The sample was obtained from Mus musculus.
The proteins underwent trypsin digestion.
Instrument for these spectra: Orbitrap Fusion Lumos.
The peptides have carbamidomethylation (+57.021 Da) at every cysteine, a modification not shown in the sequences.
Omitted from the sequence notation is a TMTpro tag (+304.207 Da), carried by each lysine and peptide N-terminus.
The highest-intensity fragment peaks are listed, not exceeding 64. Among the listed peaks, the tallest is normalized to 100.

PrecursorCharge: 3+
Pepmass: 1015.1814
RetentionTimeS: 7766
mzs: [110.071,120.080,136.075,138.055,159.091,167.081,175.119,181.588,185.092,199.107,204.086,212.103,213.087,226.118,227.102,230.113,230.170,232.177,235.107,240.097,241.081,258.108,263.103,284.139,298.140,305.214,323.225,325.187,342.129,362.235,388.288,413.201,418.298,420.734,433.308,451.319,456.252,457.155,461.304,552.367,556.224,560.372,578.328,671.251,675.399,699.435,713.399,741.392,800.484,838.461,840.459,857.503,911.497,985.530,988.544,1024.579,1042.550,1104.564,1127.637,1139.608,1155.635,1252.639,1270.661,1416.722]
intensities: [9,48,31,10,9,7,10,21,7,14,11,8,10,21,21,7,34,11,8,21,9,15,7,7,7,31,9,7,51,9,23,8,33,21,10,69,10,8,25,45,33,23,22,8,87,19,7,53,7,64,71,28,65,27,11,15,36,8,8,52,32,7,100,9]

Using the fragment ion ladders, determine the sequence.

Precursor m/z 1015.1814 at 3+ works out to 3042.522 Da neutral mass.

Here is the y series, read from the C-terminus and starting from water plus a proton (19.018):
y1 451.319: +432.301 = K(+304.21)
y2 552.367: +101.048 = T
y3 699.435: +147.068 = F
y4 800.484: +101.049 = T
y5 857.503: +57.019 = G
y6 988.544: +131.041 = M
Remaining mass between the last y ion and MH+: 2054.99 = a gap, left open

b series, reading in from the N-terminus, initial value a proton (1.007):
b1 362.235: +361.228 = G with the terminal +304.21
b2 461.304: +99.069 = V
b3 560.372: +99.068 = V
b4 675.399: +115.027 = D
b5 838.461: +163.062 = Y
b6 985.530: +147.069 = F
b7 1042.550: +57.020 = G
b8 1155.635: +113.085 = L/I
b9 1270.661: +115.026 = D

Given the precursor mass, the b ion at 1270.661 and the y ion at 988.544 break bonds that are 785.33 apart: a gap, left open

These steps get as far as GVVDYFGLD[gap 785.33]MGTFTK, leaving the gaps open. Any L could be I.

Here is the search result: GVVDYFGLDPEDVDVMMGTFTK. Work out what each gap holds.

- PEDVDVM: calculated 785.327, observed 785.33
Calculated mass 3042.522 Da; observed 3042.522 Da.

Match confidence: secure
Annotated peaks:
mz,ion
120.08,Imm-F
136.08,Imm-Y
185.09,int(DP-CO)
199.11,int(PE-CO)
213.09,int(DP)
227.10,int(PE)
305.21,whole tag
342.13,int(DPE)
362.24,b1
433.31,a2
451.32,y1
457.16,int(DPED)
461.30,b2
552.37,y2
556.22,int(PEDVD)
560.37,b3
675.40,b4
699.44,y3
800.48,y4
838.46,b5
857.50,y5
985.53,b6
988.54,y6
1042.55,b7
1127.64,a8
1155.64,b8
1270.66,b9